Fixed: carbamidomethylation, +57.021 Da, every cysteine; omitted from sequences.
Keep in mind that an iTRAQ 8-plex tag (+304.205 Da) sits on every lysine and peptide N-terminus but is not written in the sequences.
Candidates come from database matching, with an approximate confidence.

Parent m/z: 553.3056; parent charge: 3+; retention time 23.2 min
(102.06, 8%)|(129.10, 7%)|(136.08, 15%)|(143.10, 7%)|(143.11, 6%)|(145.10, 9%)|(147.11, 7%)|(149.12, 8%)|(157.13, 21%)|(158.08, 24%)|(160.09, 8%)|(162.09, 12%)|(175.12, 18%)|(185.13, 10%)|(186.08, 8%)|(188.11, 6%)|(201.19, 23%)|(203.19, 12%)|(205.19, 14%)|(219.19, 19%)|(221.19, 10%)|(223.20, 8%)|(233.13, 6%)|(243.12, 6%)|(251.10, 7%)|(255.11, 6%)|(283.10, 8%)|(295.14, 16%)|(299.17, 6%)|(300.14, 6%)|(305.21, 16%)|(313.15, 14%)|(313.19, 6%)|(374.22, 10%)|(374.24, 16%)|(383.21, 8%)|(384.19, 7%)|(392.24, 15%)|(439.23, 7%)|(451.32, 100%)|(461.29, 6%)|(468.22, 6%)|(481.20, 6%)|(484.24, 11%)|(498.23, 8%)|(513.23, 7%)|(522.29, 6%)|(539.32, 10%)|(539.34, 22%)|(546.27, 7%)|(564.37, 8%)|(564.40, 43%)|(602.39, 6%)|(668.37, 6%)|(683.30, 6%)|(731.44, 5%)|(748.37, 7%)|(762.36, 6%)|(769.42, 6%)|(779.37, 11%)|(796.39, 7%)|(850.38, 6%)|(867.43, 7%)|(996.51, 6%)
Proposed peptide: SPIESATEPPAVR
Posterior probability: 0.90
PTMs: only the fixed ones
Elemental formula: C65[13C]7H120N19[15N]O24
Bonds covered: 6 of 12
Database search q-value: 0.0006
Protein match: SEC24 homolog C, COPII coat complex component (SEC24C, A0ABI7ZV11)
Taxon: Felis catus
Observed mass: 1656.895 Da
Residues whose order the peaks leave open: P2-I3, E4-A6, P9-V12
Identified fragments: 539.34 y5, 175.12 y1, 392.24 b1, 102.06 E immonium, 602.39 b3, 668.37 y6, 769.42 y7

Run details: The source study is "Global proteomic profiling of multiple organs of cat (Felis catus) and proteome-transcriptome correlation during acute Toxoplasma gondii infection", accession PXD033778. Sample source (organism): Felis catus. Experimental condition: time: 7 days post-infection. Cleaved with trypsin. Note that the instrument was TripleTOF 5600.